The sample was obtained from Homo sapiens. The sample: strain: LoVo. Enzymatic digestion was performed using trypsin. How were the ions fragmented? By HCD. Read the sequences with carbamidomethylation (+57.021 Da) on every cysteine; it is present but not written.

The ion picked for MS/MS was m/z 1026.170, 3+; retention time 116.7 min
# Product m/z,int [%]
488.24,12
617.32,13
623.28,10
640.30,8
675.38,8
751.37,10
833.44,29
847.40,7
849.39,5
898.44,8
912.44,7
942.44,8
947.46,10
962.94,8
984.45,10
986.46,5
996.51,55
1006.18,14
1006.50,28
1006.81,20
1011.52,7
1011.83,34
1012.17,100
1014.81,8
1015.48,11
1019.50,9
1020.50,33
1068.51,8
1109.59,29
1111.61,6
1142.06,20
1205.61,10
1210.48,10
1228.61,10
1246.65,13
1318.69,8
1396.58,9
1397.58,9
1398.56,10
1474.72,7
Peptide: (+43.01)-DIQEHKFIEAGQYNNHLYGTSVQSVR
Certainty: very likely
Mods: carbamylation on the N-terminus | Calculated monoisotopic mass: 3075.4799 Da | Explained intensity: 34% | Protein's organism: Homo sapiens | Measured neutral mass: 3075.488 Da
Assignments: 675.38 -> y6; 833.44 -> y8; 947.46 -> y17++; 984.45 -> b16++; 996.51 -> y9; 1020.50 -> p-NH3+++; 1109.59 -> y10; 1142.06 -> y20++; 1246.65 -> y11; 1474.72 -> y13